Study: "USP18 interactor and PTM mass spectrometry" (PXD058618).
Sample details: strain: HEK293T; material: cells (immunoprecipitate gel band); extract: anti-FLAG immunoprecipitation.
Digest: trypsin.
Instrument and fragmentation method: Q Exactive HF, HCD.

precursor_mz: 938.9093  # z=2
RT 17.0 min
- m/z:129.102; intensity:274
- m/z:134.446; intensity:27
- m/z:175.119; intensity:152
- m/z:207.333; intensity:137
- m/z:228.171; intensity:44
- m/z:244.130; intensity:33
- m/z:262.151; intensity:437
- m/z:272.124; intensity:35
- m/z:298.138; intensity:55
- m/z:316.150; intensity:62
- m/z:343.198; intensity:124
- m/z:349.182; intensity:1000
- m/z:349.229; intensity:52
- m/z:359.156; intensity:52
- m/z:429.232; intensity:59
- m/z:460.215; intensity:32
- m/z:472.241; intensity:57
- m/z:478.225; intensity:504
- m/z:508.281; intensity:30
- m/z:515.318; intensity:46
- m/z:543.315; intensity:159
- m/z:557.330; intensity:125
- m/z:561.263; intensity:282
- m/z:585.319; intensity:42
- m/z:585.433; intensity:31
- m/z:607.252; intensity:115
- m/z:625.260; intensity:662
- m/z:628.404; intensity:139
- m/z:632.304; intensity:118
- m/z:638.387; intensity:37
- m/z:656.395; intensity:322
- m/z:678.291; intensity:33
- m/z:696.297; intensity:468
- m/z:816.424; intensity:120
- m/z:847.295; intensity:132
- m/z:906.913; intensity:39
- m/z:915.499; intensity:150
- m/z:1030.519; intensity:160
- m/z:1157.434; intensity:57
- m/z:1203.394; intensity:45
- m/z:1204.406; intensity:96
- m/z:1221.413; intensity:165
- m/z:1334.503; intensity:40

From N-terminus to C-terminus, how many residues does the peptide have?
The peptide has 16 residues.

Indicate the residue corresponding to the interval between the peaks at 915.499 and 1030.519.
The residue matching the gap of 115.020 is aspartate (D), residue mass 115.027.

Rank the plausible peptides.
1. VKDSLIC(+57.02)VDC(+47.98)AM(+15.99)ESSR (85%)
2. KVDSLIC(+57.02)VDC(+47.98)AM(+15.99)ESSR (5%)
These differ by one swap of neighbours.

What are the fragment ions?
175.12 is y1 | 262.15 is y2 | 349.18 is y3 | 478.23 is y4 | 625.26 is y5 | 696.30 is y6 | 847.30 is y7 | 1221.41 is y10 | 1334.50 is y11 | 228.17 is b2 | 343.20 is b3 | 543.32 is b5 | 656.40 is b6 | 816.42 is b7 | 915.50 is b8 | 1030.52 is b9 | 460.22 is y4-H2O | 561.26 is y5-CH4SO | 607.25 is y5-H2O | 632.30 is y6-CH4SO | 678.29 is y6-H2O | 1203.39 is y10-H2O | 1204.41 is y10-NH3 | 638.39 is b6-H2O | 515.32 is a5 | 628.40 is a6 | 906.91 is prec-CH4SO^2 | 244.13 is internal-KD | 298.14 is internal-DSL-H2O | 316.15 is internal-DSL | 429.23 is internal-DSLI

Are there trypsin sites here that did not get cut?
Number missed: 1, directly after K2.

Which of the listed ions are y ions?
y1, y2, y3, y4, y5, y6, y7, y10 and y11.

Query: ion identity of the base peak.
Identity of m/z 349.182: y3 - the last 3 residues (SSR), charge 1+.